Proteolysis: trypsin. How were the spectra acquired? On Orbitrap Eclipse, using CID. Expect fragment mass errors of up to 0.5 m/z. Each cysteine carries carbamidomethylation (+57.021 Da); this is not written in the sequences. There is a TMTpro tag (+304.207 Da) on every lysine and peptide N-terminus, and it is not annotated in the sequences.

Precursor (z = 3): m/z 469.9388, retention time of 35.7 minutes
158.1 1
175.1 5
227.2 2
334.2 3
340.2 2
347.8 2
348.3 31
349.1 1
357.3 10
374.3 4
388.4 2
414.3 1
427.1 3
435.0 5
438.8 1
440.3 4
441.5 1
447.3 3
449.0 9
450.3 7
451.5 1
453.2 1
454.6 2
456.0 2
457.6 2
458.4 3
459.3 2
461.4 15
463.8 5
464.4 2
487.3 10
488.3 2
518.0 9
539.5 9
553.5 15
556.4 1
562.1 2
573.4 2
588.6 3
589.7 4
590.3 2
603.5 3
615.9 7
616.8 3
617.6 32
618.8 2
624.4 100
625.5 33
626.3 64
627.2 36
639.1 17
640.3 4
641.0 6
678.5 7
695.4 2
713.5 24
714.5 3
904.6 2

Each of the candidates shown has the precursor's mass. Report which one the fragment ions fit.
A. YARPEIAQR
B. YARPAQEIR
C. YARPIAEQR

A, that is, YARPEIAQR. Matching b and y ions: 14 for A, 9 for B and 11 for C.

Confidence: confident, 99%
Ions assigned: 175.1 is y1; 374.3 is y3; 487.3 is y4; 713.5 is y6; 539.5 is b2; 348.3 is b3 2+; 461.4 is b5 2+; 518.0 is b6 2+; 553.5 is b7 2+; 617.6 is b8 2+; 440.3 is a1; 357.3 is y6 2+ or y3-NH3; 488.3 is y4 isotope; 714.5 is y6 isotope